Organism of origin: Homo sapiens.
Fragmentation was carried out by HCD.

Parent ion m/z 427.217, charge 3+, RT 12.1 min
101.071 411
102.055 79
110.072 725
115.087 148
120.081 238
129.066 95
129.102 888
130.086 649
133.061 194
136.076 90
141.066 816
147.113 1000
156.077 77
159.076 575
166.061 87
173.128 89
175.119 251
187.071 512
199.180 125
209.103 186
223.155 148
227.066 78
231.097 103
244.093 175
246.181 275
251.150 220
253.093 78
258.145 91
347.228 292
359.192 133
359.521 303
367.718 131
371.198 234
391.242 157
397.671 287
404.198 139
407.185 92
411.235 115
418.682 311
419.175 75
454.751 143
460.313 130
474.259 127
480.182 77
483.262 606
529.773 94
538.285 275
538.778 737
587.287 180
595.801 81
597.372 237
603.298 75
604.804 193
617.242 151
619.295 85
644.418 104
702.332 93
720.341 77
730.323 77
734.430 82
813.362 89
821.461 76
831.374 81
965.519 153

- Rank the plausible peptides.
  - ADQGSSHHITVK	99%

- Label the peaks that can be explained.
  101.071 is Imm-Q; 110.072 is Imm-H; 129.102 is y_1-H2O; 130.086 is y_1-NH3; 147.113 is y_1; 159.076 is a_2; 187.071 is b_2; 223.155 is HI-CO internal; 244.093 is DQ internal; 246.181 is y_2; 251.150 is HI internal; 347.228 is y_3; 367.718 is y_6^2; 411.235 is y_7^2; 454.751 is y_8^2; 460.313 is y_4; 474.259 is y_9-H2O^2; 483.262 is y_9^2; 538.285 is y_10-H2O^2; 538.778 is y_10-NH3^2; 595.801 is y_11-H2O^2; 597.372 is y_5; 604.804 is y_11^2; 734.430 is y_6; 821.461 is y_7; 965.519 is y_9

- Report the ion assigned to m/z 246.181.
  That's y_2 at m/z 246.181, in other words the last 2 residues (VK), charge 1+.

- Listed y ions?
  y1, y2, y3, y4, y5, y6, y7, y8, y9 and y11.

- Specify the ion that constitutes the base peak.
  m/z 147.113 = y_1; the last residue (K), charge 1+.